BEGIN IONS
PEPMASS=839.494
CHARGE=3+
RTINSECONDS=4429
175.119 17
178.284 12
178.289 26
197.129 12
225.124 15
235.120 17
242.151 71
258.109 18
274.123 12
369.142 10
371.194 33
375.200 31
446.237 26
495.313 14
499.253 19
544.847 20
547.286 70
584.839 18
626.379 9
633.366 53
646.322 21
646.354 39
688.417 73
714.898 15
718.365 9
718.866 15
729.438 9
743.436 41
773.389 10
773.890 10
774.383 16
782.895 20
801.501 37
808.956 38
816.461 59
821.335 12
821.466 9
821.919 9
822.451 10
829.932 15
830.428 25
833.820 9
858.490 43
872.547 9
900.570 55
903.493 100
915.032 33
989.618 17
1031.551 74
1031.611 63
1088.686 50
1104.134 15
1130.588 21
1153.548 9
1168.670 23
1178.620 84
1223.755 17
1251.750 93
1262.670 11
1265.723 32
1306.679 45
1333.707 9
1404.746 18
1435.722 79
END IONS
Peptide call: PVLPLRDVVVYPHMVIPLFVGR [0.99]
PTMs: none
Formula: C121H194N30O26S
Monoisotopic mass: 2515.4501 Da
Share of listed intensity explained: 43%
Backbone bonds with an ion: 11 of 21
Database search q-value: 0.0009
From protein: Lon protease (lon, P0A9M0)
Protein positions: 12-33
Taxon: Escherichia coli
Residues whose order the peaks leave open: P1-V2, P4-V9, P17-G21
Peak labels: y1 (175.119) | y6 (688.417) | y7 (801.501) | y8 (900.570) | y9 (1031.611) | y10 (1168.670) | y10 2+ (584.839) | y11 (1265.723) | y11 2+ (633.366) | y12 2+ (714.898) | y19 2+ (1104.134) | b2 (197.129) | b9 (989.618) | b9 2+ (495.313) | b10 (1088.686) | b10 2+ (544.847) | b11 (1251.750) | b11 2+ (626.379) | b13 2+ (743.436) | b14 2+ (808.956) | b15 2+ (858.490) | b16 2+ (915.032) | b8-H2O (872.547) | a11 (1223.755) | p-NH3 3+ (833.820) | internal PH (235.120)

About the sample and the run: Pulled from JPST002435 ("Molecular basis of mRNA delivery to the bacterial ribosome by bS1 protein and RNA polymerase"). The biological source of the sample is Escherichia coli. The sample: fraction: peptide SEC fraction 6. The protein sample was treated with trypsin for digestion. Recorded with HCD fragmentation (instrument: Orbitrap Fusion Lumos).